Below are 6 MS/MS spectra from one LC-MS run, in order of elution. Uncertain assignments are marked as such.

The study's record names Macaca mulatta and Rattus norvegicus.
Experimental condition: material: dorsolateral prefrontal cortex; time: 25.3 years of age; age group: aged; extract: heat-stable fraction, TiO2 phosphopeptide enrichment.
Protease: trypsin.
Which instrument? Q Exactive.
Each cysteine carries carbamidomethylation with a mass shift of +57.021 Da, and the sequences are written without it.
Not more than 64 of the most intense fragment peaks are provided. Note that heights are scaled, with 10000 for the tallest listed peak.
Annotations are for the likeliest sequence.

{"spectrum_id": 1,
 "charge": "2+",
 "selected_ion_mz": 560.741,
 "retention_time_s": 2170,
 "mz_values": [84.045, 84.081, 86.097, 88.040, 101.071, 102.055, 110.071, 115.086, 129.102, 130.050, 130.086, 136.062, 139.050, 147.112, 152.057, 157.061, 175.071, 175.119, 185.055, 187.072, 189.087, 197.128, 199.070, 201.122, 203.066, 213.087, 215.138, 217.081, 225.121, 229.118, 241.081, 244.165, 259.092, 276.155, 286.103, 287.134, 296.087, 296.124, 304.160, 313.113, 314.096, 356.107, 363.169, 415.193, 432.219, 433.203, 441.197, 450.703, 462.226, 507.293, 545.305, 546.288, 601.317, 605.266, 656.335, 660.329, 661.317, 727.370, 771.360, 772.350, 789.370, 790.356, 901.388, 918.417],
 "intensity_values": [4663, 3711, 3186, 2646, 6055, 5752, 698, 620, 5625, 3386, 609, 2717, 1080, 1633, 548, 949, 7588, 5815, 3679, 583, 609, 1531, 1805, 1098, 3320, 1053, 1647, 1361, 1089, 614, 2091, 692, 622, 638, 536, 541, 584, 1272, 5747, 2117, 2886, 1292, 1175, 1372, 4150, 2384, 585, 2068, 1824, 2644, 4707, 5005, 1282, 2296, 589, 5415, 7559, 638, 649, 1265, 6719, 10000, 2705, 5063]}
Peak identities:
* 175.12 = y1 +R
* 304.16 = y2 +E
* 433.20 = y3 +Q[Deamidated]
* 546.29 = y4 +L
* 661.32 = y5 +D
* 790.36 = y6 +E
* 918.42 = y7 +Q
* 203.07 = b2 +DS
* 287.13 = y2-NH3
* 415.19 = y3-H2O
* 772.35 = y6-H2O
* 901.39 = y7-NH3
* 450.70 = y7-H2O++
* 185.06 = b2-H2O
* 313.11 = b3-H2O
* 314.10 = b3-NH3
* 88.04 = a1
* 175.07 = a2
* 201.12 = int DL-CO
* 229.12 = int DL
* 241.08 = int Q[Deamidated]E-H2O
* 259.09 = int Q[Deamidated]E
* 84.05 = imm E-H2O
* 86.10 = imm L/I
* 101.07 = imm Q
* 102.06 = imm E
Matches:
  DSQEDLQ[Deamidated]ER (likely, 80%)
  DSQ[Deamidated]EDLQER (unlikely, 15%)
Neutral mass: 1119.467 Da

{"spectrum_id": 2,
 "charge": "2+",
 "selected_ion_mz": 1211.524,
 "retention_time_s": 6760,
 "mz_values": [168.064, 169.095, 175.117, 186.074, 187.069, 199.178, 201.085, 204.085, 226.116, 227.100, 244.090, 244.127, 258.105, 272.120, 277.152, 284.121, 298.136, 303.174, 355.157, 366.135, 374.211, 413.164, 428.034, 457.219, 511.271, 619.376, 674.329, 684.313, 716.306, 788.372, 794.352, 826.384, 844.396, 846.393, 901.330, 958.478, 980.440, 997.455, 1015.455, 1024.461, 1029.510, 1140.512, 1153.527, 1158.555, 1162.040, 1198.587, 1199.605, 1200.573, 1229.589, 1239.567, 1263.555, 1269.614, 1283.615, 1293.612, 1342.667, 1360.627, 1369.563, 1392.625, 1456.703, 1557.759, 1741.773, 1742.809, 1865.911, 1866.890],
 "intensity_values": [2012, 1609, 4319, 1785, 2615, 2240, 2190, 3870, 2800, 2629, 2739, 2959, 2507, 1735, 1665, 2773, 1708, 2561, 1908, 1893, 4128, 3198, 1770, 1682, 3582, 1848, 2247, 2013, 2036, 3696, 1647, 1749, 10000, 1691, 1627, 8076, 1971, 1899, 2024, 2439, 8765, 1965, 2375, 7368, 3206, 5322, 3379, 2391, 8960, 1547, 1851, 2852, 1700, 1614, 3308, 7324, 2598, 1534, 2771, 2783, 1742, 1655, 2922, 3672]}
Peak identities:
* 175.12 = y1 +R
* 303.17 = y2 +Q
* 374.21 = y3 +A
* 511.27 = y4 +H
* 674.33 = y5 +Y
* 788.37 = y6 +N
* 958.48 = y8 +GL
* 1029.51 = y9 +A
* 1158.56 = y10 +E
* 1229.59 = y11 +A
* 1342.67 = y12 +L
* 1456.70 = y13 +N
* 1557.76 = y14 +T
* 277.15 = b2 +LY
* 1742.81 = y16-NH3
* 980.44 = y18-H3PO4++
* 1162.04 = p-H3PO4++
* 258.11 = int EAG
* 272.12 = int AEA
Matches:
  LYSS[Phospho]MSDTNLAEAGLNYHAQR at M+1 (possible, 45%)
  LYSSMS[Phospho]DTNLAEAGLNYHAQR at M+1 (unlikely, 35%)
  LYS[Phospho]SMSDTNLAEAGLNYHAQR at M+1 (unlikely, 15%)
Neutral mass: 2421.033 Da (M+1 peak)

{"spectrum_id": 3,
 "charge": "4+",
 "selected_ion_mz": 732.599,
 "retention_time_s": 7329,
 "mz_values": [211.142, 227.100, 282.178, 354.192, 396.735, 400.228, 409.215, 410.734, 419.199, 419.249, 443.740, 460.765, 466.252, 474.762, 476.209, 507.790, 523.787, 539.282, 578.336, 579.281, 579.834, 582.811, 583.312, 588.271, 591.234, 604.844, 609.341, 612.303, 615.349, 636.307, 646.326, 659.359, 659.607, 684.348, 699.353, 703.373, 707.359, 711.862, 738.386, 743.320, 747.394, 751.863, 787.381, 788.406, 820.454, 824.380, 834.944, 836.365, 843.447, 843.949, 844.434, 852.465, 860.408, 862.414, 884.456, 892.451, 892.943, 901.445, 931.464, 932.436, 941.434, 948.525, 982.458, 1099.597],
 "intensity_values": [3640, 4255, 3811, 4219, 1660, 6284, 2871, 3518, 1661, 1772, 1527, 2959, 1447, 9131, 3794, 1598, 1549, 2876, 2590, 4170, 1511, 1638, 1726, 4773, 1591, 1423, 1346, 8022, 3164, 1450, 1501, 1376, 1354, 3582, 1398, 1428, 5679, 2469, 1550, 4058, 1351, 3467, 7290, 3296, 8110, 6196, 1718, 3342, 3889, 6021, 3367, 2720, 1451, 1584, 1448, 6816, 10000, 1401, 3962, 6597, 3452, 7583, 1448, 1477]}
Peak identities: none made
Matches: none found
Neutral mass: 2926.367 Da

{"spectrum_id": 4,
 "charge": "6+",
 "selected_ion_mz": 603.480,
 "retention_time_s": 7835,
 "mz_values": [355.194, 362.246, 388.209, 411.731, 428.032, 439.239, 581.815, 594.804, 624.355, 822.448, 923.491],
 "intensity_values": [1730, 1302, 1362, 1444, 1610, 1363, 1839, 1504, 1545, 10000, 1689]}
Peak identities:
* 624.36 = y5
* 822.45 = y7 +PT
* 411.73 = y7++
* 923.49 = y8 +T
* 581.82 = y11++ +PAA
* 388.21 = y11+++
* 355.19 = int AVSP
Matches:
  AHSS[Phospho]PASLQLGAVSPGTLTPTGVVSGPAATPTAQHLR at M+1 (unlikely, 15%)
  AHSSPASLQLGAVS[Phospho]PGTLTPTGVVSGPAATPTAQHLR at M+1 (unlikely, 15%)
  AHSSPASLQLGAVSPGTLT[Phospho]PTGVVSGPAATPTAQHLR at M+1 (unlikely, 10%)
  AHSSPASLQLGAVSPGTLTPTGVVS[Phospho]GPAATPTAQHLR at M+1 (unlikely, 5%)
Neutral mass: 3614.836 Da (M+1 peak)

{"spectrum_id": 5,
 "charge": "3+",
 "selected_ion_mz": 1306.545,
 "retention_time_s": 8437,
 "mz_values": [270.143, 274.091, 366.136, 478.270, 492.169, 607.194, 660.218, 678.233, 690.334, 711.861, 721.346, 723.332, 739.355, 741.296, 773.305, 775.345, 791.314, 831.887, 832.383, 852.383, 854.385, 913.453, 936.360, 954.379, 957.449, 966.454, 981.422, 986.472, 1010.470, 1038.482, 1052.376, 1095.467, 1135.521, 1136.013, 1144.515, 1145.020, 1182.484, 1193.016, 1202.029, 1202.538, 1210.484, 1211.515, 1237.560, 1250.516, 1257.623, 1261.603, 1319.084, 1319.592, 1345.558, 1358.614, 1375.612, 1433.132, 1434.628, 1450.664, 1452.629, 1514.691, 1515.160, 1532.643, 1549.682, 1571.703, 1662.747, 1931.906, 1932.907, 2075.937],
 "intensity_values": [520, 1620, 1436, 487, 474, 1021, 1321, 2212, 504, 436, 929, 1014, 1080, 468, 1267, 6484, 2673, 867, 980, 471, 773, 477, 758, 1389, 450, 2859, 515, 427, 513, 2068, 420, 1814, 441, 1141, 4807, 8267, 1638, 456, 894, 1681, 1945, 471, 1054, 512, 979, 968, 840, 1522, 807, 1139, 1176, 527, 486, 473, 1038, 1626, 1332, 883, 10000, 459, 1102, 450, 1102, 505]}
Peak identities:
* 723.33 = y6
* 852.38 = y7 +E
* 981.42 = y8 +E
* 1095.47 = y9 +N
* 1210.48 = y10 +D
* 1452.63 = y13 +GGK
* 1549.68 = y14 +P
* 775.35 = y14++
* 1662.75 = y15 +L
* 831.89 = y15++
* 1931.91 = y18 +PAT
* 966.45 = y18++
* 2075.94 = y20 +GS
* 1038.48 = y20++
* 1144.52 = y22++ +PD
* 1202.03 = y23++ +D
* 1237.56 = y24++ +A
* 1319.08 = y25++ +Y
* 1375.61 = y26++ +L
* 1433.13 = y27++ +D
* 1514.69 = y28++ +Y
* 366.14 = b3 +DSY
* 1052.38 = b9
* 1434.63 = y13-H2O
* 1532.64 = y14-NH3
* 957.45 = y18-H2O++
* 1135.52 = y22-H2O++
* 1136.01 = y22-NH3++
* 1193.02 = y23-H2O++
* 492.17 = b5-H3PO4
* 607.19 = b6-H3PO4
* 678.23 = b7-H3PO4
* 791.31 = b8-H3PO4
* 954.38 = b9-H3PO4
* 1182.48 = b11-H3PO4
* 1345.56 = b12-H3PO4
* 270.14 = int PAT
* 832.38 = y15++ iso1
* 1145.02 = y22++ iso1
* 1202.54 = y23++ iso1
* 1319.59 = y25++ iso1
* 1932.91 = y18 iso1
Matches:
  DSYS[Phospho]GDALYDLYADPDGSPATLPGGKDNEETSCLSR at M+1 (possible, 60%)
  DS[Phospho]YSGDALYDLYADPDGSPATLPGGKDNEETSCLSR at M+1 (unlikely, 35%)
Neutral mass: 3916.613 Da (M+1 peak)

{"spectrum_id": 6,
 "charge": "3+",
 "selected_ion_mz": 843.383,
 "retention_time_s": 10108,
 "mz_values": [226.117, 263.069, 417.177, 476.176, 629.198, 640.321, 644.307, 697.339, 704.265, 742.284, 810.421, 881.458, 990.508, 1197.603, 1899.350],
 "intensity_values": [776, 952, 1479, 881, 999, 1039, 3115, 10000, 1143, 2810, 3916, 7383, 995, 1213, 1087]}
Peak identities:
* 640.32 = y5
* 697.34 = y6 +G
* 810.42 = y7 +L
* 881.46 = y8 +A
* 629.20 = b5
* 742.28 = b6 +L
* 417.18 = b4-H3PO4
* 644.31 = b6-H3PO4
* 476.18 = int SCLD
Matches:
  S[Phospho]M[Oxidation]SINLPMSCLDSIALGFNFGR at M+2 (possible, 55%)
  SM[Oxidation]S[Phospho]INLPMSCLDSIALGFNFGR at M+2 (unlikely, 35%)
Neutral mass: 2527.127 Da (M+2 peak)